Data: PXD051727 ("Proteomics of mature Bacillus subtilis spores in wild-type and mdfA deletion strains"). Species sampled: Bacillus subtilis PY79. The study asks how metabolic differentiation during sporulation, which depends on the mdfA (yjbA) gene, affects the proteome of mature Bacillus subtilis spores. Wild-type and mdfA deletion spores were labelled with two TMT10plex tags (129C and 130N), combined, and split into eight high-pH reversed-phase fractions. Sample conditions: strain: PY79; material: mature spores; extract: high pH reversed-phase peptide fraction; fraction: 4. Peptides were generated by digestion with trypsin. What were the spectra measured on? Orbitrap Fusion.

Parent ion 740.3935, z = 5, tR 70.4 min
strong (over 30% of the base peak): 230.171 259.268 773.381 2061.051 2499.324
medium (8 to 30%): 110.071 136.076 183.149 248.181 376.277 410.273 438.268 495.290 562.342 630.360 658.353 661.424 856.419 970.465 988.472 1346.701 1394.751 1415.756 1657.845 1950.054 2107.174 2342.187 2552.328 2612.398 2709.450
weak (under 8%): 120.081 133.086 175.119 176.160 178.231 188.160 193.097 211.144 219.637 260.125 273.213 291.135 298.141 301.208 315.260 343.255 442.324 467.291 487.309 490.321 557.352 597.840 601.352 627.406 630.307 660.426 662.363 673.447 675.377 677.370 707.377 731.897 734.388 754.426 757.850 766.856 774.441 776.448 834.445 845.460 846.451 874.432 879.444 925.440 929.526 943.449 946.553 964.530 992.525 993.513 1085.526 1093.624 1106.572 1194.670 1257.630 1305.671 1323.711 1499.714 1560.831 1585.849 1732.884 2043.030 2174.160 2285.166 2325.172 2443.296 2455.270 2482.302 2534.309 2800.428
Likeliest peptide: (+229.16)-AHGYDTNPIGGYDK(+229.16)ENIAETFGLDK(+229.16)ER
Match confidence: probable
Other possibilities: none close
Formula: C155[13C]12H256N39[15N]3O52
Precursor mass error: +8.6 ppm
Residues whose order the peaks leave open: I9-G10, G11-N16, G22-L23, K25-E26
Peak assignments: 110.071 = H immonium, 120.081 = F immonium, 136.076 = Y immonium, 175.119 = y1, 219.637 = b2++, 230.171 = whole tag, 273.213 = a1, 301.208 = b1, 410.273 = a2, 438.268 = b2, 467.291 = a3, 495.290 = b3, 597.840 = y8++, 601.352 = internal-K(+229.16)EN, 630.360 = a4, 658.353 = b4, 661.424 = y3, 662.363 = y9++, 754.426 = y11++, 773.381 = b5, 776.448 = y4, 856.419 = b6-H2O, 874.432 = b6, 929.526 = y6-NH3, 946.553 = y6, 970.465 = b7-H2O, 988.472 = b7, 1085.526 = b8, 1093.624 = y7, 1194.670 = y8, 1323.711 = y9, 1394.751 = y10, 2443.296 = y17, 2482.302 = y18-H2O